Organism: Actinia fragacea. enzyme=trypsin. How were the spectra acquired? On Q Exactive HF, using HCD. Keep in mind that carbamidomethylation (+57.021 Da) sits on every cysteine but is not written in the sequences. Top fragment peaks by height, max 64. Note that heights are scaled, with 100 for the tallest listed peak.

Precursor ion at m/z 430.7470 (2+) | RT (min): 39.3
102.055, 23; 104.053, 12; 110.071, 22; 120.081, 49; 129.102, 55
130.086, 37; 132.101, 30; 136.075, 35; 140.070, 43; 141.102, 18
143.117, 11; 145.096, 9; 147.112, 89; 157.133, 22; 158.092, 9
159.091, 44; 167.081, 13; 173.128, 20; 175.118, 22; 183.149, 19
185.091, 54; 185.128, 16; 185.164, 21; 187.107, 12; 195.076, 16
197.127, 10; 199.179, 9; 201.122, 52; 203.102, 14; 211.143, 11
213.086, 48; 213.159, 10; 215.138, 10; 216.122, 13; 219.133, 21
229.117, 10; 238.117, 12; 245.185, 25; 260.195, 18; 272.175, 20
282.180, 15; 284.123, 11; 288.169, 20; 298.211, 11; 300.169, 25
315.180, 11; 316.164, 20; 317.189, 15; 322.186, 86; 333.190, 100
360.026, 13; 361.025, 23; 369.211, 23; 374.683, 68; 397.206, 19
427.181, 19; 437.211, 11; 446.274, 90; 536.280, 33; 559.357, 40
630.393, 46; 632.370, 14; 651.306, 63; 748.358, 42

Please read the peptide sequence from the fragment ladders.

Precursor neutral mass is 859.479 Da (m/z 430.7470, charge state 2+).

y series, C-terminal end first, starting from the mass of water plus a proton (19.018):
y1 147.112: +128.094 = K
y2 333.190: +186.078 = W
y3 446.274: +113.084 = L/I
y4 559.357: +113.083 = L/I
y5 630.393: +71.036 = A
From: last y ion; to: whole peptide (MH+); difference: 230.09 = a gap that could be E + T, or M + V

The steps fix (230.09 Da)ALLWK, where a mass stands for residues that they leave open. Read L as L or I.

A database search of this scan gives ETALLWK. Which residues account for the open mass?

ET weighs 230.090, for the gap of 230.09.
The peptide's calculated mass is 859.480 Da.

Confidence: 99%
Labelled peaks: 147.11 = y1 | 333.19 = y2 | 446.27 = y3 | 559.36 = y4 | 630.39 = y5 | 129.10 = y1-18 | 130.09 = y1-17 | 315.18 = y2-18 | 316.16 = y2-17 | 213.09 = b2-18 | 284.12 = b3-18 | 397.21 = b4-18 | 102.06 = a1 | 203.10 = a2 | 298.21 = internal-ALL | 159.09 = imm W